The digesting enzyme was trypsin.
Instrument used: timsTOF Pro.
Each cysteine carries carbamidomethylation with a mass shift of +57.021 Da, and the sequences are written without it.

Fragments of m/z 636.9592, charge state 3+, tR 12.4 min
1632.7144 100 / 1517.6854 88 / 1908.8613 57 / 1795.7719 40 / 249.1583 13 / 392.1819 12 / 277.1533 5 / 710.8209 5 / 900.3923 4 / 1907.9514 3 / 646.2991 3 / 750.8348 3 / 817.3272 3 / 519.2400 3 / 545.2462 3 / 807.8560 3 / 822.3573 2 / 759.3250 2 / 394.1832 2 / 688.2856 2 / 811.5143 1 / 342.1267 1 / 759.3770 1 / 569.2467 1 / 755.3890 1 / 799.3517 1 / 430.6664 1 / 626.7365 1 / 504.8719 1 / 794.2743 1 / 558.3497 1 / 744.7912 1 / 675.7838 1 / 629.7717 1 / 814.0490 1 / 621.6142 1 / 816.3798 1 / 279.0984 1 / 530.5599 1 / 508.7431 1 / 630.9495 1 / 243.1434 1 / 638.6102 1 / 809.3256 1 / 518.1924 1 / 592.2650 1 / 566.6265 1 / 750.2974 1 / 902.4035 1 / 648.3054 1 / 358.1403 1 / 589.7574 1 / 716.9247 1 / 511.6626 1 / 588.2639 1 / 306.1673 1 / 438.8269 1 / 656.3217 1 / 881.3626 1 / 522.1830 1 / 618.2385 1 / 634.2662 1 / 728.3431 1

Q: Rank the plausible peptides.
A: IYDPELMRQEDEENK
Match confidence: 0.99

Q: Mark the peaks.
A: y2-H2O (243.1434), a2 (249.1583), b2 (277.1533), YD internal (279.0984), DPE internal (342.1267), b3 (392.1819), y4 (519.2400), MRQE internal (545.2462), y9++ (589.7574), p-H2O+++ (630.9495), y5 (634.2662), y10++ (646.2991), y11++ (710.8209), y12-NH3++ (750.8348), PELMRQ internal (755.3890), y13-H2O++ (807.8560), y12 (1517.6854), y13 (1632.7144), y14 (1795.7719), p (1908.8613)

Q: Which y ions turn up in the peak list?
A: y4, y5, y9, y10, y11, y12, y13 and y14.